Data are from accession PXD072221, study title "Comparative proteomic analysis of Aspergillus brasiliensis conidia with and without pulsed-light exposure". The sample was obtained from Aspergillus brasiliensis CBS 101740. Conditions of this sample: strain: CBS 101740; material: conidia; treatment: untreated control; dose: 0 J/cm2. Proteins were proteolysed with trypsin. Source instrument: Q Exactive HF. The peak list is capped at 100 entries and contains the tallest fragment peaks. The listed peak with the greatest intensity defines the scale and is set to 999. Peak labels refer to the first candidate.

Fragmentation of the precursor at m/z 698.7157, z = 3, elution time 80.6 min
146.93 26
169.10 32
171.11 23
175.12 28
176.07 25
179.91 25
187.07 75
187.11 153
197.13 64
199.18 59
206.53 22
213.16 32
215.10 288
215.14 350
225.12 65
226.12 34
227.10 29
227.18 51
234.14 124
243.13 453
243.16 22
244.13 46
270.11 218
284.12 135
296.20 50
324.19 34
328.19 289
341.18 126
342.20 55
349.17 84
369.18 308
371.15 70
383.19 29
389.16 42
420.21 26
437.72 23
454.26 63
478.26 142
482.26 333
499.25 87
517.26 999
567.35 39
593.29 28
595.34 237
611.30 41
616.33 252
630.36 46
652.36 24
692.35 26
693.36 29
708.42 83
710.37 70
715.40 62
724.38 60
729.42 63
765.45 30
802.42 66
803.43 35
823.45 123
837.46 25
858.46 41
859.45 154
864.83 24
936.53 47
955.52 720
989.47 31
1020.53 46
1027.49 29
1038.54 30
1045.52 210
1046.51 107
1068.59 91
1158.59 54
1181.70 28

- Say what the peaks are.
  234.14 -> y(2) +SK, 349.17 -> y(3) +D, 420.21 -> y(4) +A, 517.26 -> y(5) +P, 616.33 -> y(6) +V, 715.40 -> y(7) +V, 802.42 -> y(8) +S, 859.45 -> y(9) +G, 1045.52 -> y(11) +GE, 1158.59 -> y(12) +I, 243.13 -> b(2) +EL, 342.20 -> b(3) +V, 611.30 -> b(6) +PGD, 710.37 -> b(7) +V, 823.45 -> b(8) +I, 936.53 -> b(9) +I, 499.25 -> y(5)-H2O, 1027.49 -> y(11)-H2O, 225.12 -> b(2)-H2O, 324.19 -> b(3)-H2O, 478.26 -> b(5)-H2O, 593.29 -> b(6)-H2O, 692.35 -> b(7)-H2O, 215.14 -> a(2), 169.10 -> int. PA, 171.11 -> int. IG, 187.07 -> int. GE, 187.11 -> int. SV, 197.13 -> int. VP, 199.18 -> int. II-CO, 213.16 -> int. LV, 215.10 -> int. DV, 227.18 -> int. II, 270.11 -> int. PGD, 284.12 -> int. PAD, 296.20 -> int. VVP, 328.19 -> int. DVI, 369.18 -> int. VPGD, 371.15 -> int. PADS, 383.19 -> int. VPAD, 482.26 -> int. PGDVI, 595.34 -> int. PGDVII

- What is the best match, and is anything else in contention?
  {"ELVPGDVIIIGEGSVVPADSK": "99%"}

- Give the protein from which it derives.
  Plasma membrane ATPase (ASPBRDRAFT_131155, A0A1L9UCL1), residues 217 to 237.

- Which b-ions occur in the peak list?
  b2, b3, b6, b7, b8 and b9.

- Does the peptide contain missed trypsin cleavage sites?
  No.